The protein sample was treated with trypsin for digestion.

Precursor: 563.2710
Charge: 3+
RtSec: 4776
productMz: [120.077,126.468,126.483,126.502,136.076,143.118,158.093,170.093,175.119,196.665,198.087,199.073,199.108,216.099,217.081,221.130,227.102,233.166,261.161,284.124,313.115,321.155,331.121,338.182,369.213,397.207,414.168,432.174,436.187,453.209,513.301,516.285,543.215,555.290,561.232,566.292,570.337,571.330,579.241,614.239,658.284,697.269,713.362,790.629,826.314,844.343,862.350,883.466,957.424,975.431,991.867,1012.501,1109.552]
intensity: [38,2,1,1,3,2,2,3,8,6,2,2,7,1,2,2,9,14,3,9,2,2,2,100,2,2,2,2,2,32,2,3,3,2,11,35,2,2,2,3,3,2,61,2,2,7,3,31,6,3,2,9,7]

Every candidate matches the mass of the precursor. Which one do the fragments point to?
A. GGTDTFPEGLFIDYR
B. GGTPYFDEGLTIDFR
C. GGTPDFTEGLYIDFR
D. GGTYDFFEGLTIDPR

Candidate A.

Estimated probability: 99%
Peak assignments: Y immonium = 136.076, y1-NH3 = 158.093, y1 = 175.119, b3-H2O = 198.087, TD-H2O internal = 199.073, PE-CO internal = 199.108, b3 = 216.099, TD internal = 217.081, PE internal = 227.102, LF-CO internal = 233.166, LF internal = 261.161, PEG internal = 284.124, b4-H2O = 313.115, y2-NH3 = 321.155, b4 = 331.121, y2 = 338.182, PEGL internal = 397.207, b5-H2O = 414.168, b5 = 432.174, y3-NH3 = 436.187, y3 = 453.209, y9++ = 555.290, b6-H2O = 561.232, y4 = 566.292, b6 = 579.241, b7-H2O = 658.284, y5 = 713.362, b9-H2O = 844.343, b9 = 862.350, y7 = 883.466, b10-H2O = 957.424, b10 = 975.431, y8 = 1012.501, y9 = 1109.552